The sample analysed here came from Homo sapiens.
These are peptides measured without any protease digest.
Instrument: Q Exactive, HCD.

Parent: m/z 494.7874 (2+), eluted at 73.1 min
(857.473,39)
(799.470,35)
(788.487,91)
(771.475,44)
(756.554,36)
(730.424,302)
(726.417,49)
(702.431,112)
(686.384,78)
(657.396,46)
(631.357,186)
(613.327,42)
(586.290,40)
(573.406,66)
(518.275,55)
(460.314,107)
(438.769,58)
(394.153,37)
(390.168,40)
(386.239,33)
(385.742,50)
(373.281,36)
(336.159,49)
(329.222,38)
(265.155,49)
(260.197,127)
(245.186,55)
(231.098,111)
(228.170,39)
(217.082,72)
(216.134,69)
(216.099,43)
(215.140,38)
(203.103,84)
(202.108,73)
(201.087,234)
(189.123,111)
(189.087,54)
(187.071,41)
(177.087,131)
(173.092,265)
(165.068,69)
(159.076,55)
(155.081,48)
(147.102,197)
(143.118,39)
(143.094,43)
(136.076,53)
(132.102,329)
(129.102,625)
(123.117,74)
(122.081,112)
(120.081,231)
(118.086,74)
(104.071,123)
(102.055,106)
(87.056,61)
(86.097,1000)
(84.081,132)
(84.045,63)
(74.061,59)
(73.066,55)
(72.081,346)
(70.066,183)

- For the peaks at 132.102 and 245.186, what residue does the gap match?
  The residue matching the gap of 113.084 is leucine or isoleucine (L/I), residue mass 113.084.

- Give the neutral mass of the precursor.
  987.560 Da, i.e. (m/z − 1.00728) × 2.

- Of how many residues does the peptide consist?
  9 residues long.

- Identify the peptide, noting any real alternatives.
  AENTLSKLL 99%

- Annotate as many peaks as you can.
  132.102 y1, 245.186 y2, 373.281 y3, 460.314 y4, 788.487 y7, 201.087 b2, 857.473 b8, 385.742 y7-H2O²⁺, 173.092 a2, 74.061 Imm-T, 84.045 Imm-E-H2O, 84.081 Imm-K-NH3, 86.097 Imm-L/I, 87.056 Imm-N, 102.055 Imm-E

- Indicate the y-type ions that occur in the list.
  y1, y2, y3, y4 and y7.

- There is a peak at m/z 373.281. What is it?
  m/z 373.281 is y3: the last 3 residues (KLL), charge 1+.

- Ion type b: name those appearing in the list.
  b2 and b8.